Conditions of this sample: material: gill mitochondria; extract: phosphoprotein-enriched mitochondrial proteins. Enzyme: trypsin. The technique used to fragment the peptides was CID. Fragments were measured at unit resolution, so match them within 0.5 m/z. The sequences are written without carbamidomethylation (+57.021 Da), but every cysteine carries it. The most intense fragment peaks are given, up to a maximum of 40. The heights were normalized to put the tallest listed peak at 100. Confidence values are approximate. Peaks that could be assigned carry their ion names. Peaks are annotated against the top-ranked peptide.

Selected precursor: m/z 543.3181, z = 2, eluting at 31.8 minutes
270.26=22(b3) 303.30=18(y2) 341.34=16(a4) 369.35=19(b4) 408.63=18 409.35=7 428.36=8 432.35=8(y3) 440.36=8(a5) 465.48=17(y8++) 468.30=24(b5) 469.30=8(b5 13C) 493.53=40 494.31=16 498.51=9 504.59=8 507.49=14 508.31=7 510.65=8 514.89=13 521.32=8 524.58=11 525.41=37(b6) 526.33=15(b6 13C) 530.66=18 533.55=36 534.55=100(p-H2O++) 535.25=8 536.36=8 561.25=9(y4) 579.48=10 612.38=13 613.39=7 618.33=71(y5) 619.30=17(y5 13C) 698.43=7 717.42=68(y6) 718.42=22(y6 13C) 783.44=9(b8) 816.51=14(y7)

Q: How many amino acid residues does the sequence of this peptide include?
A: The peptide is 10 residues long.

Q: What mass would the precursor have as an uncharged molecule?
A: Applying (m/z − 1.00728) × 2 yields 1084.622 Da.

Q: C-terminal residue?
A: Arginine, written R.

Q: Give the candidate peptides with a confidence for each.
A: VGLVVGEEKR
Reliability: almost certain, 99%
Also possible: none found

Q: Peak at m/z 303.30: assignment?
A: At m/z 303.30: y2, corresponding to the last 2 residues (KR), charge 1+.

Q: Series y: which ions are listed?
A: y2, y3, y4, y5, y6, y7 and y8.

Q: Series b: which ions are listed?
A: b3, b4, b5, b6 and b8.

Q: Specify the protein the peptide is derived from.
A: Filamin-B (A0A8W8IRX2), residues 461 to 470; number of other genes with the same peptide: 2.